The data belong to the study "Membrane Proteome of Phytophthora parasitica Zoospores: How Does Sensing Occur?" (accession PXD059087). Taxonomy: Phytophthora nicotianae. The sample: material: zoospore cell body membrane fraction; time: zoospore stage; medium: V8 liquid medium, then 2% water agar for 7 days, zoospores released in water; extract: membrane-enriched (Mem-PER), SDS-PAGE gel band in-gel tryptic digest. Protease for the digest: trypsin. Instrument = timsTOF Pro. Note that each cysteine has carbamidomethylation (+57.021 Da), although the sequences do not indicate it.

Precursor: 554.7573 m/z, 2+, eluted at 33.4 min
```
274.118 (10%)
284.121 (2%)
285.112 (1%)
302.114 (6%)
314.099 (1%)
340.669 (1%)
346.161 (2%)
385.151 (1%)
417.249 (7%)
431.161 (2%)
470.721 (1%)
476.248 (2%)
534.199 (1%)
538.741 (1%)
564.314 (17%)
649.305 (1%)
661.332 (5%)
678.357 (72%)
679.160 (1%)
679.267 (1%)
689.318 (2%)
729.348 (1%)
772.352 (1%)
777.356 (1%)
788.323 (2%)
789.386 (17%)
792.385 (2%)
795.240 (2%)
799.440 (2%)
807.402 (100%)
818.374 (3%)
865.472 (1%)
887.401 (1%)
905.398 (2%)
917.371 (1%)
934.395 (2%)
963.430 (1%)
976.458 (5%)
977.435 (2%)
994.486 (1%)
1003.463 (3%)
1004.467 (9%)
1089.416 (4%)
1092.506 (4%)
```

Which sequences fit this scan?
DWENFLER
Estimated confidence: 99%

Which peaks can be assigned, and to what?
274.118  a2
302.114  b2
417.249  y3
431.161  b3
564.314  y4
661.332  y5-NH3
678.357  y5
788.323  b6-NH3
789.386  y6-H2O
807.402  y6
917.371  b7-NH3
934.395  b7
976.458  y7-NH3

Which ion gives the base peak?
Peak at m/z 807.402, assigned y6: the last 6 residues (ENFLER), charge 1+.

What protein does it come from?
1,3-beta-glucan synthase (L914_15783, W2MQK8), residues 1735 to 1742 (other genes whose proteins hold it: 2).

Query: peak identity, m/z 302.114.
m/z: 302.114 | Ion: b2 | Description: the first 2 residues (DW), charge 1+

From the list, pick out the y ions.
y3, y4, y5 and y6.